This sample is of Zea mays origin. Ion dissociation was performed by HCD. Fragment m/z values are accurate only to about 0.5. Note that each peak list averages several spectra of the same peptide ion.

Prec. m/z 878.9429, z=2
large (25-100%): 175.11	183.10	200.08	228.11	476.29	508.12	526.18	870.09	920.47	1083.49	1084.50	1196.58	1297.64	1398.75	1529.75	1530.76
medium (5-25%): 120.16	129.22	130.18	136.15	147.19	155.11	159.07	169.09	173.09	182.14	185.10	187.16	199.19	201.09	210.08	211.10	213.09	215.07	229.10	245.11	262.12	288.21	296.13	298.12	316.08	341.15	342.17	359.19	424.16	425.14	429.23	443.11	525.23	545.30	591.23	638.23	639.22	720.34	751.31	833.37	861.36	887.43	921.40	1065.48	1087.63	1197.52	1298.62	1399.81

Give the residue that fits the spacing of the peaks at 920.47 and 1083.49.
Gap of 163.02 observed, consistent with residue mass 163.06 for tyrosine (Y).

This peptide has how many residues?
15 residues.

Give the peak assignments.
175.11 → y1 +R
262.12 → y2 +S
476.29 → y4 +TI
591.23 → y5 +D
720.34 → y6 +E
833.37 → y7 +L
920.47 → y8 +S
1083.49 → y9 +Y
1196.58 → y10 +L
1297.64 → y11 +T
1398.75 → y12 +T
1529.75 → y13 +M
228.11 → b2 +QV
359.19 → b3 +M
245.11 → y2-NH3
1065.48 → y9-H2O
210.08 → b2-H2O
341.15 → b3-H2O
443.11 → b4-NH3
200.08 → a2
870.09 → precursor-H2O²⁺
136.15 → imm. Y
921.40 → y8 iso1
1084.50 → y9 iso1
1197.52 → y10 iso1
1298.62 → y11 iso1
1399.81 → y12 iso1
1530.76 → y13 iso1

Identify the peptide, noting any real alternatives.
1. QVMTTLYSLEDTISR, 99%

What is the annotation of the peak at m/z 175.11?
Identity of m/z 175.11: y1 - the last residue (R), charge 1+.